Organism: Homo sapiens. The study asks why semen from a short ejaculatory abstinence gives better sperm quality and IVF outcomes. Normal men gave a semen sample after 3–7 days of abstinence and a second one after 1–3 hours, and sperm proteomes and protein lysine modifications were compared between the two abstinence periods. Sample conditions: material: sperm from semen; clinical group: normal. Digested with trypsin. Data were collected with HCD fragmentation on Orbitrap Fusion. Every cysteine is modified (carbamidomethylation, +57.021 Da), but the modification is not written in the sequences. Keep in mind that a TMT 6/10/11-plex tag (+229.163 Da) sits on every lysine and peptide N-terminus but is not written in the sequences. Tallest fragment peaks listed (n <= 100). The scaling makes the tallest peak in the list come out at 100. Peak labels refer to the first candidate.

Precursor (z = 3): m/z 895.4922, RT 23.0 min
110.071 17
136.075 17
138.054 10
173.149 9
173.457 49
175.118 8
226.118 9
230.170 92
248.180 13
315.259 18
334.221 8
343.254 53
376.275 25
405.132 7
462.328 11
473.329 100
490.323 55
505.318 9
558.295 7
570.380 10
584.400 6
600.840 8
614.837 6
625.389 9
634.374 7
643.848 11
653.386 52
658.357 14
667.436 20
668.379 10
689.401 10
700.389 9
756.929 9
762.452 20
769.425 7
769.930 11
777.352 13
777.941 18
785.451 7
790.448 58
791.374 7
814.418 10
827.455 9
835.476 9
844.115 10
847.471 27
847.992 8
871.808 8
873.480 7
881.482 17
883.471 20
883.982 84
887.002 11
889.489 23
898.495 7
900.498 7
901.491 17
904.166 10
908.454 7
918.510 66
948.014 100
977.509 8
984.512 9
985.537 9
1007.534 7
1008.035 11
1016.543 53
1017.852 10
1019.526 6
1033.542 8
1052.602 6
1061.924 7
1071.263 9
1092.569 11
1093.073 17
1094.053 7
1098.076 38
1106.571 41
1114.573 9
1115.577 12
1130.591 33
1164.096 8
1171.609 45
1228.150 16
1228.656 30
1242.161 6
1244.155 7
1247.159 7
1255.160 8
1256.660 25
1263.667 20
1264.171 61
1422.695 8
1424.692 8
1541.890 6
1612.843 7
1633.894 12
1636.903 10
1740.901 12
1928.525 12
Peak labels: {"y1": 376.28, "y2": 473.33, "y4": 689.40, "y6": 918.51, "y7": 1033.54, "y8": 1130.59, "y9^2+": 643.85, "y10^2+": 700.39, "y12^2+": 785.45, "y17^2+": 1016.54, "y18^2+": 1098.08, "y19^2+": 1171.61, "b1": 343.25, "b2": 490.32, "b3": 653.39, "b4": 790.45, "b5": 847.47, "b8": 1115.58, "b8^2+": 558.30, "b9^2+": 614.84, "b12^2+": 777.94, "b14^2+": 883.98, "b15^2+": 948.01, "b18^2+": 1106.57, "y6-H2O": 900.50, "y6-NH3": 901.49, "y17-H2O^2+": 1007.53, "y17-NH3^2+": 1008.04, "b12-NH3^2+": 769.43, "a1": 315.26, "a2": 462.33, "a3": 625.39, "a4": 762.45, "p-H2O^3+": 889.49, "imm(H)": 110.07, "imm(Y)": 136.08, "whole tag": 230.17, "b12-NH3^2+ isotope": 769.93}
Likeliest peptide: LFYHGPGNLGIRPDQTSEPK
ID confidence: very high
Mods: only the fixed ones | Calculated mass: 2683.4488 Da | Precursor error: +2.2 ppm | Bonds covered: 16 of 19 | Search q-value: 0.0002 | Source protein: NADH-cytochrome b5 reductase 2 (CYB5R2, Q6BCY4) | Position in protein: 124-143 | Species: Homo sapiens | Neutral mass: 2683.455 Da | Residues the ladder does not order: P6-N8, S17-E18